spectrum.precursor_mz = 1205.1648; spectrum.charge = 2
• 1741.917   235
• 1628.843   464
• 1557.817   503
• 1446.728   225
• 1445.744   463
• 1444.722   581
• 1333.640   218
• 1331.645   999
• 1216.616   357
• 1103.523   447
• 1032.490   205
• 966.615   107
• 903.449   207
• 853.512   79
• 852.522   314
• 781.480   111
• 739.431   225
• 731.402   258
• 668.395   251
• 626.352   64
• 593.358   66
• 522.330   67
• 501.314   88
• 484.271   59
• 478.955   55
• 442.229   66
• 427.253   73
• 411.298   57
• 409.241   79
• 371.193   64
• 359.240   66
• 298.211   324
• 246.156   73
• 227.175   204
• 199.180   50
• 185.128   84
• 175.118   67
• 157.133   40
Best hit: LLALEQLALIDIAEGDTEAALAR
How sure: near certain
Lower-ranked matches: none
Theoretical neutral mass: 2408.3163 Da | Precursor mass error: -0.5 ppm | Share of listed intensity explained: 79% | Backbone bonds with an ion: 17 of 22 | Protein's organism: Ruegeria pomeroyi | Measured neutral mass: 2408.315 Da | Residues the ladder does not order: E5-Q6, G15-D16, T17-E18
Fragment assignments: 175.118 = y1; 246.156 = y2; 359.240 = y3; 501.314 = y5; 731.402 = y7; 903.449 = y9; 1032.490 = y10; 1103.523 = y11; 1216.616 = y12; 1331.645 = y13; 1444.722 = y14; 1557.817 = y15; 1628.843 = y16; 1741.917 = y17; 227.175 = b2; 298.211 = b3; 411.298 = b4; 668.395 = b6; 781.480 = b7; 852.522 = b8; 522.330 = b5-H2O; 199.180 = a2; 157.133 = int(LA-CO); 185.128 = int(LA); 371.193 = int(LEQ); 427.253 = int(LALE); 442.229 = int(ALEQ)

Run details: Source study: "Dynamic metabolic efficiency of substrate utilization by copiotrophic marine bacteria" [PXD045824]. The study's record names Alteromonas macleodii and Ruegeria pomeroyi DSS-3. Experimental condition: strain: DSS-3; material: cells; medium: acetate. Proteins were proteolysed with trypsin. Which instrument? Orbitrap Fusion.